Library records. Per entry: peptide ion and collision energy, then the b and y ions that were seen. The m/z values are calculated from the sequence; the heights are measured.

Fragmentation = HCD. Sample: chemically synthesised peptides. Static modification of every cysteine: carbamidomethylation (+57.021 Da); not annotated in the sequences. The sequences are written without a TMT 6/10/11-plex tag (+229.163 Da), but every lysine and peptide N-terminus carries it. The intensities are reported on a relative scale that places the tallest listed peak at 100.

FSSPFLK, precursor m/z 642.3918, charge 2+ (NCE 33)
367.244 6 y4^2
376.276 100 y1
377.239 100 b1
410.760 1 y5^2
464.271 54 b2
489.360 30 y2
551.303 93 b3
636.428 9 y3
733.481 88 y4
795.424 18 b5
820.513 27 y5
907.545 50 y6
908.508 22 b6

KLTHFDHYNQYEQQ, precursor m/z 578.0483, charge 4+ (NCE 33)
147.076 34 y1
275.135 3 y2
294.218 1 b1^2
350.760 1 b2^2
400.910 1 b6^3
401.284 3 b3^2
446.596 14 b7^3
469.813 4 b4^2
500.950 11 b8^3
538.965 61 b9^3
543.347 3 b5^2
581.651 100 b10^3
600.861 25 b6^2
636.005 18 b11^3
669.390 22 b7^2
679.019 19 b12^3
721.706 3 b13^3
750.922 8 b8^2
807.943 11 b9^2
871.973 6 b10^2
1018.026 2 b12^2

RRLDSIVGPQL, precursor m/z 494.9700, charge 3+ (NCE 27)
132.102 13 y1
357.213 3 y3
385.745 6 b4^2
429.261 1 b5^2
485.803 7 b6^2
535.338 24 b7^2
563.848 100 b8^2
612.375 5 b9^2
676.404 65 b10^2

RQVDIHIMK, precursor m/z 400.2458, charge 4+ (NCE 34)
193.639 1 b1^2
257.669 1 b2^2
307.203 1 b3^2
326.861 7 b6^3
364.716 100 b4^2
376.276 34 y1
379.233 5 y4^2
386.271 1 b1
421.258 26 b5^2
435.775 2 y5^2
489.788 47 b6^2
507.316 54 y2
546.330 2 b7^2
620.400 9 y3
728.425 9 b4
841.509 6 b5

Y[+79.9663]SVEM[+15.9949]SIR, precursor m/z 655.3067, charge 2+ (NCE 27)
175.119 100 y1
288.203 18 y2
375.235 26 y3
473.200 23 b1
522.270 46 y4
560.232 9 b2
651.313 7 y5
659.300 25 b3
788.343 68 b4
837.413 7 y7
935.378 12 b5
1022.410 9 b6
1135.494 11 b7

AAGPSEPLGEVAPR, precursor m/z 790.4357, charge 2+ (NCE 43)
175.119 30 y1
272.172 43 y2
301.207 100 b1
343.209 19 y3
372.244 57 b2
429.266 44 b3
442.277 43 y4
526.319 3 b4
571.320 3 y5
613.351 19 b5
628.341 9 y6
742.393 60 b6
838.478 47 y8
952.530 4 b8
967.521 3 y9
1009.552 4 b9
1054.553 3 y10
1138.594 8 b10
1151.605 7 y11
1208.627 9 y12
1237.663 1 b11
1279.664 9 y13

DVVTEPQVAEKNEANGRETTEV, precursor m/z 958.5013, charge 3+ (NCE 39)
118.086 1 y1
345.197 100 b1
444.266 63 b2
543.334 44 b3
644.382 29 b4
734.368 2 y6
773.424 46 b5
788.910 3 y12^2
791.389 6 y7
853.431 2 y13^2
870.477 3 b6
884.996 3 b12^2
888.950 2 y14^2
905.432 4 y8
938.484 2 y15^2
949.517 3 b13^2
976.469 7 y9
998.536 7 b7
1002.513 2 y16^2
1051.040 8 y17^2
1097.604 3 b8
1105.512 4 y10
1166.085 2 y19^2
1219.555 4 y11
1576.813 2 y12

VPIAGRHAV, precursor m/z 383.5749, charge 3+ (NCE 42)
118.086 2 y1
189.123 1 y2
326.182 5 y3
329.239 100 b1
412.271 4 b6^2
426.291 3 b2
539.305 4 y5
539.375 3 b3
610.342 10 y6

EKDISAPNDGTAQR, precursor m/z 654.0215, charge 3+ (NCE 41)
175.119 25 y1
303.178 3 y2
358.739 3 b2^2
359.213 7 b1
374.215 4 y3
416.252 100 b3^2
429.707 3 y8^2
472.794 13 b4^2
475.262 2 y4
516.310 35 b5^2
532.284 74 y5
551.829 28 b6^2
600.355 2 b7^2
647.311 7 y6
657.377 6 b8^2
714.890 13 b9^2
716.471 2 b2
743.401 6 b10^2
761.354 10 y7
793.925 2 b11^2
801.426 4 y13^2
831.498 11 b3
858.406 24 y8
893.473 4 b13^2
929.444 7 y9
944.582 4 b4
1016.476 11 y10
1031.614 6 b5
1102.651 5 b6
1129.560 11 y11
1244.587 2 y12

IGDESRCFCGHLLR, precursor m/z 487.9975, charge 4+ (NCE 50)
175.119 100 y1
269.677 6 y4^2
288.203 32 y2
343.254 24 b1
400.276 18 b2
401.287 42 y3
444.243 16 b6^2
515.303 62 b3
524.258 6 b7^2
538.346 8 y4
595.367 10 y5
644.345 18 b4
731.377 6 b5
755.398 6 y6
902.466 2 y7

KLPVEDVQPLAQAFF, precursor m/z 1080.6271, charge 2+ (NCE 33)
166.086 2 y1
313.155 5 y2
512.250 2 y4
587.428 11 b1
620.389 17 b7^2
684.419 100 b8^2
700.512 15 b2
732.945 14 b9^2
789.487 27 b10^2
793.424 7 y7
825.006 19 b11^2
889.035 12 b12^2
896.633 3 b4
924.553 8 b13^2
1025.676 3 b5
1140.703 12 b6
1239.771 9 b7
1367.830 26 b8
1577.967 2 b10
1649.004 1 b11

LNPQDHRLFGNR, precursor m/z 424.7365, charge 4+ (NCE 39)
175.119 14 y1
289.162 1 y2
300.503 3 y7^3
343.254 43 b1
346.183 9 y3
381.722 6 y6^2
413.883 2 y10^3
450.252 100 y7^2
457.297 57 b2
493.252 11 y4
507.765 12 y8^2
571.794 11 y9^2
606.336 15 y5
620.321 3 y10^2

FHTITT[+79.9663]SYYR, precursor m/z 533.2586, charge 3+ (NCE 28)
175.119 10 y1
257.652 29 b2^2
308.176 100 b3^2
338.182 8 y2
364.718 28 b4^2
377.239 7 b1
415.242 21 b5^2
435.673 4 y6^2
492.215 2 y7^2
501.246 13 y3
505.749 3 b6^2
514.298 53 b2
588.278 34 y4
615.345 38 b3
769.292 2 y5
870.339 13 y6
983.423 5 y7

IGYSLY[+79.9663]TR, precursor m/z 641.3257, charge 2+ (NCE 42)
175.119 99 y1
276.167 24 y2
343.254 46 b1
400.276 39 b2
519.196 13 y3
563.339 47 b3
632.280 8 y4
650.371 100 b4
719.312 28 y5
763.455 46 b5
882.376 11 y6
939.397 67 y7
1006.485 9 b6